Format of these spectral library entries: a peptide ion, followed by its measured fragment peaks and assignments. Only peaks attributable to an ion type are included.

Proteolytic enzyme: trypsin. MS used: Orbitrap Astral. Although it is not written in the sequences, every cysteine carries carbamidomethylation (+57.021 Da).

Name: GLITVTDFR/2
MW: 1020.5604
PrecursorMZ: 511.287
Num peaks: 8
143.118 26 a2
171.113 26 b2
187.144 22 internal-IT-28
215.138 17 internal-IT
322.187 44 y2
538.260 30 y4
637.329 56 y5
738.376 100 y6
Match confidence: 0.99

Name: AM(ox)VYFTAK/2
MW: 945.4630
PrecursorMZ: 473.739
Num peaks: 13
120.080 100 F immonium
129.102 12 y1-18
130.086 6 y1-17
136.075 8 Y immonium
147.112 10 y1
155.081 9 b2-64
218.150 5 y2
219.079 11 b2
319.197 6 y3
441.739 14 parent-64^2+
466.265 10 y4
629.328 11 y5
728.395 25 y6
Match confidence: 0.99